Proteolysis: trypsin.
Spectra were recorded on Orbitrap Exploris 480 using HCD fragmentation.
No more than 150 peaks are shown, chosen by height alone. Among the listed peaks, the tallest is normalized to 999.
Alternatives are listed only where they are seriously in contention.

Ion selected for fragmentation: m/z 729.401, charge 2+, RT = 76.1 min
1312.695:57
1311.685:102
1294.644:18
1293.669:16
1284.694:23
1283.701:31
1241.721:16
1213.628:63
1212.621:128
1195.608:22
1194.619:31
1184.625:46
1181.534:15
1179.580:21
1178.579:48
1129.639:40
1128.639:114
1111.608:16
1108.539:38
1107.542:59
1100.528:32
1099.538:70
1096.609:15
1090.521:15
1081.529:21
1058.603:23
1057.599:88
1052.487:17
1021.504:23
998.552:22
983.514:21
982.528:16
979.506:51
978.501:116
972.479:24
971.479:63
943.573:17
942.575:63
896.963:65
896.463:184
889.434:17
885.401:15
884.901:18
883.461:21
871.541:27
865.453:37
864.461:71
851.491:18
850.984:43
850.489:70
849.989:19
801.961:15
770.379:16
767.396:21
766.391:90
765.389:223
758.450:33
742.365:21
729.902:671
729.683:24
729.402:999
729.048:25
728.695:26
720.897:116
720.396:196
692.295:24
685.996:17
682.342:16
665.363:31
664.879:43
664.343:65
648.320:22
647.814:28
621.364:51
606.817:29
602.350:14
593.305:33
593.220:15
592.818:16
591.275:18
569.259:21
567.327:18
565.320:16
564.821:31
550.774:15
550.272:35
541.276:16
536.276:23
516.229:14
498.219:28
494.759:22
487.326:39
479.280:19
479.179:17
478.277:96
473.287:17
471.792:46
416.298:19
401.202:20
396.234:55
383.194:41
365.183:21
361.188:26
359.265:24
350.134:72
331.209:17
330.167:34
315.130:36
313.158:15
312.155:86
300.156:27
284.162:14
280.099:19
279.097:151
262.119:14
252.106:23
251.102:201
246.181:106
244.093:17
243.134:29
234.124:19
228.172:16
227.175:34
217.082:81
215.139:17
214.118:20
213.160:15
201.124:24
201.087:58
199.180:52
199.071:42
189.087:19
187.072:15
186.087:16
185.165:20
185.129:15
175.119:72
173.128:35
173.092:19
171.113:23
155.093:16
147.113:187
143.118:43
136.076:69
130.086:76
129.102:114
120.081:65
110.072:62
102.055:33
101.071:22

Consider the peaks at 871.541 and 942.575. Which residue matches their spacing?
Subtraction gives 71.034, which matches the residue mass of alanine (A) (71.037).

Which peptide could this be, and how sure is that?
ESIADAIRDQLVK
Confidence: 0.99

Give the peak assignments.
101.07 [immonium Q] | 102.06 [a1] | 129.10 [y1-H2O] | 130.09 [y1-NH3] | 147.11 [y1] | 173.13 [internal SI-CO] | 185.13 [internal IA] | 185.17 [internal LV-CO] | 187.07 [internal AD] | 189.09 [a2] | 199.07 [b2-H2O] | 201.12 [internal SI] | 213.16 [internal LV] | 217.08 [b2] | 228.17 [y2-H2O] | 244.09 [internal DQ] | 246.18 [y2] | 300.16 [internal IAD] | 312.16 [b3-H2O] | 313.16 [b3-H2O 13C] | 330.17 [b3] | 359.27 [y3] | 383.19 [b4-H2O] | 401.20 [b4] | 471.79 [y8²⁺] | 487.33 [y4] | 498.22 [b5-H2O] | 516.23 [b5] | 550.27 [b10²⁺] | 550.77 [b10²⁺ 13C] | 564.82 [y10²⁺] | 565.32 [y10²⁺ 13C] | 569.26 [b6-H2O] | 602.35 [y5] | 606.82 [b11²⁺] | 621.36 [y11²⁺] | 664.88 [y12²⁺] | 682.34 [b7-H2O] | 720.40 [parent-H2O²⁺] | 720.90 [parent-H2O²⁺ 13C] | 729.40 [parent²⁺] | 729.90 [parent²⁺ 13C] | 758.45 [y6] | 871.54 [y7] | 942.58 [y8] | 943.57 [y8 13C] | 971.48 [b9] | 972.48 [b9 13C] | 1057.60 [y9] | 1058.60 [y9 13C] | 1081.53 [b10-H2O] | 1099.54 [b10] | 1111.61 [y10-NH3] | 1128.64 [y10] | 1129.64 [y10 13C] | 1184.63 [a11] | 1194.62 [b11-H2O] | 1212.62 [b11] | 1213.63 [b11 13C] | 1241.72 [y11] | 1283.70 [a12] | 1284.69 [a12 13C] | 1293.67 [b12-H2O] | 1311.69 [b12] | 1312.70 [b12 13C]

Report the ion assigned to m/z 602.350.
The m/z 602.350 peak is y5, meaning the last 5 residues (DQLVK), charge 1+.